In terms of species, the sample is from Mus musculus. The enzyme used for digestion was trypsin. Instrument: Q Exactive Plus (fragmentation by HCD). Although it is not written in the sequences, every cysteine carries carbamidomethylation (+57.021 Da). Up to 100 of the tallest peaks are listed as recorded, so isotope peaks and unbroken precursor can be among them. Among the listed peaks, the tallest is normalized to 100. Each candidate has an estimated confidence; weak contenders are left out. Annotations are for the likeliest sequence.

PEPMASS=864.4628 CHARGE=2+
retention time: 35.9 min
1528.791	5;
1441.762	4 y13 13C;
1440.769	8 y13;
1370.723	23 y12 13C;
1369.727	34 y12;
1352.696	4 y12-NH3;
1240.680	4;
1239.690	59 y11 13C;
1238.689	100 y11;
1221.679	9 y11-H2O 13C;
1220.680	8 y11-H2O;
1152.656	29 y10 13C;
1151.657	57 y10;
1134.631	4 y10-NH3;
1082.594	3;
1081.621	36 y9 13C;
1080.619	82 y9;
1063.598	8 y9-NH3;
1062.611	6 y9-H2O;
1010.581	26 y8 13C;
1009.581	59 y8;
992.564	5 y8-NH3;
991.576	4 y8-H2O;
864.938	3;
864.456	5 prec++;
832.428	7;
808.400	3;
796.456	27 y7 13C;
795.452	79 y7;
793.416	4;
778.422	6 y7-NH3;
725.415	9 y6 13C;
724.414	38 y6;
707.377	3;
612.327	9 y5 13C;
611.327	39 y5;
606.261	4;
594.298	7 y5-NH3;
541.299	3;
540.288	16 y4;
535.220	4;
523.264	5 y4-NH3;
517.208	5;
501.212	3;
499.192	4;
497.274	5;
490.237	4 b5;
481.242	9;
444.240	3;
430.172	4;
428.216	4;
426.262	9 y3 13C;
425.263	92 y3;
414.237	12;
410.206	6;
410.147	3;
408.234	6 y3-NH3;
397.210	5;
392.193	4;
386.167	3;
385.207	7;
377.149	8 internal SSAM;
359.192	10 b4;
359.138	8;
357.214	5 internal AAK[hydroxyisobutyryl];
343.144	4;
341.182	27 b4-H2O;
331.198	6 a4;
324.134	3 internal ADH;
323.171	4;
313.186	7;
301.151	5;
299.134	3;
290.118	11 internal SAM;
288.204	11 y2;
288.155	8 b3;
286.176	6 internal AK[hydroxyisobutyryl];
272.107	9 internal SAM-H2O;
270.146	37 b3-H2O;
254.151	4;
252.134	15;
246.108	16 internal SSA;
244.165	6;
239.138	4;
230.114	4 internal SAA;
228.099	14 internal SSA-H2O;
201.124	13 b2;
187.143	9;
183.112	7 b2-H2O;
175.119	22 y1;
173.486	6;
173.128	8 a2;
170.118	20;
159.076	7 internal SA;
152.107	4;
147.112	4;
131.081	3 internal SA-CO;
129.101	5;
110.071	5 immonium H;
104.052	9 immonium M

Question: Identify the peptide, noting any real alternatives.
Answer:
* LSSAMSAAK[hydroxyisobutyryl]AIADHIR [probable]